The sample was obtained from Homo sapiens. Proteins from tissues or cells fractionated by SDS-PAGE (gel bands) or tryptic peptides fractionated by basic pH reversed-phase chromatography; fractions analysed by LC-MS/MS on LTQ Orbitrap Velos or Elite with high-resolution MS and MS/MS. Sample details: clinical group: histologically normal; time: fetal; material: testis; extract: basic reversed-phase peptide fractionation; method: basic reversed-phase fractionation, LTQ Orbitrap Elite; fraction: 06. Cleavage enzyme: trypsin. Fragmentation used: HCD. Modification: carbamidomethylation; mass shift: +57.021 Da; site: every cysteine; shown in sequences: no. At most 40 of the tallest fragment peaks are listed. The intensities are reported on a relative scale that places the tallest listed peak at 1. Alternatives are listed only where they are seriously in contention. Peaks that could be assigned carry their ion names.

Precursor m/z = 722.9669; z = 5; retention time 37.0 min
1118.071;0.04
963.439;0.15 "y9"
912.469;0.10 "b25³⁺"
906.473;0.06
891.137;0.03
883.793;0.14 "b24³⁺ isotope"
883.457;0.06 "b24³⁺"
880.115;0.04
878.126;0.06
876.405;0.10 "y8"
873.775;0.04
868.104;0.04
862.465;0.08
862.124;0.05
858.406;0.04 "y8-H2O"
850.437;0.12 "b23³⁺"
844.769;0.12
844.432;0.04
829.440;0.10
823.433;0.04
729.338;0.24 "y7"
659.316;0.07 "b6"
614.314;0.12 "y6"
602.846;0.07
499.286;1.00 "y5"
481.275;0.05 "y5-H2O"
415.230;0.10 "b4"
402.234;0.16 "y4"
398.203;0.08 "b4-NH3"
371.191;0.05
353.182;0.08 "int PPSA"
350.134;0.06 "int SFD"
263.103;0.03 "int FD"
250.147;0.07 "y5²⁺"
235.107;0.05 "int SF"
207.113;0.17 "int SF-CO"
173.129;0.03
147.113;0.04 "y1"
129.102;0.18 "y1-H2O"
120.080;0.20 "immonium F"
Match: KTGQPM[+15.9949]INLYTDRETGKLKGEATVSFDDPPSAK (confidence 90%)
Share of listed intensity explained: 79%
Taxon: Homo sapiens
Neutral mass: 3609.798 Da
Stretches of unproven order: K1-Q4, P5-M6, I7-T23, P30-A32